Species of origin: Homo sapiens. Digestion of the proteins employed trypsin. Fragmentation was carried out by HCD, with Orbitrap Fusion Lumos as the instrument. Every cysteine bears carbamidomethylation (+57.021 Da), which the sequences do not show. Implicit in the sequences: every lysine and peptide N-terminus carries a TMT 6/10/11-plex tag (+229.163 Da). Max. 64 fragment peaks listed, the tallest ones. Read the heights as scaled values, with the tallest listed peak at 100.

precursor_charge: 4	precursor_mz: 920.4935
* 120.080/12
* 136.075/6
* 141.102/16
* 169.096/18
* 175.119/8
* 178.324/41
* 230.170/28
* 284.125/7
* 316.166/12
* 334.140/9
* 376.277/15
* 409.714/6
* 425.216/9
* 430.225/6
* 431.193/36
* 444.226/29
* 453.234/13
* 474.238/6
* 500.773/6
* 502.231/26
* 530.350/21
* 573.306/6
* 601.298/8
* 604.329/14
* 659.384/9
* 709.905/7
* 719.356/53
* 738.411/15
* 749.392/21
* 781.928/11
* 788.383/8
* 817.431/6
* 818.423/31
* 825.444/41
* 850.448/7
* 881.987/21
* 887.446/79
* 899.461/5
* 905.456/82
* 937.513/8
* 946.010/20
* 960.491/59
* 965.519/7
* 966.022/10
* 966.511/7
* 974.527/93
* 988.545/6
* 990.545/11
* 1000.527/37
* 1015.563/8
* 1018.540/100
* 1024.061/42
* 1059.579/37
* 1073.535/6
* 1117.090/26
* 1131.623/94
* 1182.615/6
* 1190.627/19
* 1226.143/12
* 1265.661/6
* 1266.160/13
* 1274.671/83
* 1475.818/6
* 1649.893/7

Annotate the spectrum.
175.119 → y1
425.216 → y3
749.392 → y6
960.491 → y8
659.384 → y9(2+)
709.905 → y10(2+)
1475.818 → y11
738.411 → y11(2+)
781.928 → y12(2+)
1649.893 → y13
825.444 → y13(2+)
881.987 → y14(2+)
946.010 → y15(2+)
974.527 → y16(2+)
1024.061 → y17(2+)
1059.579 → y18(2+)
1117.090 → y19(2+)
1190.627 → y20(2+)
1226.143 → y21(2+)
1274.671 → y22(2+)
604.329 → b3
719.356 → b4
818.423 → b5
905.456 → b6
1018.540 → b7
1131.623 → b8
965.519 → y16-H2O(2+)
966.022 → y16-NH3(2+)
1265.661 → y22-H2O(2+)
1266.160 → y22-NH3(2+)
887.446 → b6-H2O
1000.527 → b7-H2O
990.545 → a7
141.102 → internal-PA-CO
169.096 → internal-PA
316.166 → internal-PAF
334.140 → internal-AFD
431.193 → internal-PAFD
502.231 → internal-WTDV
601.298 → internal-PAFDAV
120.080 → imm(F)
136.075 → imm(Y)
230.170 → intact tag

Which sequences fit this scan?
SWTDVSLLPAFDAVGQLSSGTKPNPQVYSR
Chance of being right: 99%
Runners-up: none close

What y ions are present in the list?
y1, y3, y6, y8, y9, y10, y11, y12, y13, y14, y15, y16, y17, y18, y19, y20, y21 and y22.

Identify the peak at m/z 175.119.
Peak m/z 175.119 -> y1: the last residue (R), charge 1+.

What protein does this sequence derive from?
2'-5'-oligoadenylate synthase 3 (OAS3, Q9Y6K5), residues 539 to 568.

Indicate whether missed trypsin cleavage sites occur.
None.